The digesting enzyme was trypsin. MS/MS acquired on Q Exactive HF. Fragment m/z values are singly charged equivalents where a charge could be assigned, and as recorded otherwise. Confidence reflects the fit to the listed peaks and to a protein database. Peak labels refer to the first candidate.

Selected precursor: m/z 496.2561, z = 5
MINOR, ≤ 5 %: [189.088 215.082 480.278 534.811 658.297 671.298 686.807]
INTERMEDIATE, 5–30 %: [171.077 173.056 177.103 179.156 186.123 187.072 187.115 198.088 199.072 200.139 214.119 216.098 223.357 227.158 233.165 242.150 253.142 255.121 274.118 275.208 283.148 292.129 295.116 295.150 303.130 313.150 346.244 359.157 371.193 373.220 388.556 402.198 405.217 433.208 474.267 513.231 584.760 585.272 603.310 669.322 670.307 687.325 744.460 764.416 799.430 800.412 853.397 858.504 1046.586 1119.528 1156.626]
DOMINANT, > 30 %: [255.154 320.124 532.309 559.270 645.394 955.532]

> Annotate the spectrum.
y2 +KK 275.21
y3 +A 346.24
y5 +GE 532.31
y6 +L 645.39
y7 +V 744.46
y8 +N 858.50
y9^2 +T 480.28
y10 +S 1046.59
b2 +N(+0.98)G 173.06
b3 +F 320.12
b4 +I 433.21
b10 1119.53
y11-H2O 1156.63
a3 292.13
int ST-H2O 171.08
int NV-CO 186.12
int GE 187.07
int ST 189.09
int QS-H2O 198.09
int AK 200.14
int NV 214.12
int QS 216.10
int IQ 242.15
int SQS 303.13
int PSQ 313.15
int KDD 359.16
int LGEA 371.19
int STNV 402.20

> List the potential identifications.
N(+0.98)GFIQSLKDDPSQSTNVLGEAKK
Confidence: near certain, 98%

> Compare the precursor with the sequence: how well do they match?
Calculated m/z 496.2562 implies an error of -0.2 ppm.

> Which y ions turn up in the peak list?
y2, y3, y5, y6, y7, y8, y9 and y10.

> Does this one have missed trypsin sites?
The chain stayed uncut after K8 and K22, which makes 2.

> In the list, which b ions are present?
b2, b3, b4 and b10.